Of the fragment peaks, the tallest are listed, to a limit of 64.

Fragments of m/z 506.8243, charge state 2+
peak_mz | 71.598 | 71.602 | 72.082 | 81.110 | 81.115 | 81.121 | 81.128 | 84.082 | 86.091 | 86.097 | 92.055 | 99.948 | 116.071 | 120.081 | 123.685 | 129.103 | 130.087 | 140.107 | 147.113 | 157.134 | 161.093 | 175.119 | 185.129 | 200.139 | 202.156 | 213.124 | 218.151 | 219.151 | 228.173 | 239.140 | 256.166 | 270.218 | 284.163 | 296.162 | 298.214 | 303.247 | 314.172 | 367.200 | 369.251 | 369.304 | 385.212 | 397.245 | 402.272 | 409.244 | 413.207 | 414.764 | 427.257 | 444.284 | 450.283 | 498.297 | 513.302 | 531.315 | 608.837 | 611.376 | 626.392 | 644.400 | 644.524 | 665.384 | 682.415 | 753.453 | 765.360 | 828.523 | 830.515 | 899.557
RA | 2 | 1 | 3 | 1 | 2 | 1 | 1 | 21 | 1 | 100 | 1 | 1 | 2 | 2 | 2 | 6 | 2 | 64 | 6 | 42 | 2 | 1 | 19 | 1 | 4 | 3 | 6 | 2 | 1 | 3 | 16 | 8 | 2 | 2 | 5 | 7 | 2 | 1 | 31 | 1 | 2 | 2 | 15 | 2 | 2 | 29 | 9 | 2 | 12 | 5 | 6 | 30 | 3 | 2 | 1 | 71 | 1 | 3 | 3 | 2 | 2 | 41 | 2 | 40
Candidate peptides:
* IAK(prop)LEK(prop)AK	fairly confident, 90%
Modifications: propionylation on K3 and propionylation on K6 | Elemental formula: C47H85N11O13 | Calculated mass: 1011.6328 Da | Explained intensity: 80% | Bond coverage: 7 of 7 | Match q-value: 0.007 | Protein: Large ribosomal subunit protein eL8 (RPL7A, P62424) | Protein positions: 250-257 | Species: Homo sapiens | Order taken from the database: none
Peak assignments:
| m/z | ion |
|---|---|
| 84.08 | K-17 immonium |
| 86.10 | L/I immonium |
| 129.10 | y1-18 |
| 130.09 | y1-17 |
| 147.11 | y1 |
| 157.13 | a2 |
| 185.13 | b2 |
| 200.14 | y2-18 |
| 218.15 | y2 |
| 228.17 | internal-AK(prop)-28 |
| 256.17 | internal-AK(prop) |
| 270.22 | internal-K(prop)L-28 |
| 296.16 | internal-EK(prop)-18 |
| 298.21 | internal-K(prop)L |
| 314.17 | internal-EK(prop) |
| 367.20 | internal-EK(prop)A-18 |
| 369.25 | b3 |
| 385.21 | internal-EK(prop)A |
| 402.27 | y3 |
| 409.24 | internal-K(prop)LE-18 |
| 414.76 | y6^2+ |
| 427.26 | internal-K(prop)LE |
| 450.28 | y7^2+ |
| 498.30 | internal-AK(prop)LE |
| 513.30 | y4-18 |
| 531.32 | y4 |
| 611.38 | b5 |
| 626.39 | y5-18 |
| 644.40 | y5 |
| 828.52 | y6 |
| 899.56 | y7 |

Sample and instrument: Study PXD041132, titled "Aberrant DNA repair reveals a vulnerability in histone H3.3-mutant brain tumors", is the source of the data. The material is from Homo sapiens. Sample details: strain: U2OS; material: cells (histone gel bands from total extract). Protein cleavage by trypsin. Fragmentation was carried out by HCD, with Q Exactive HF as the instrument.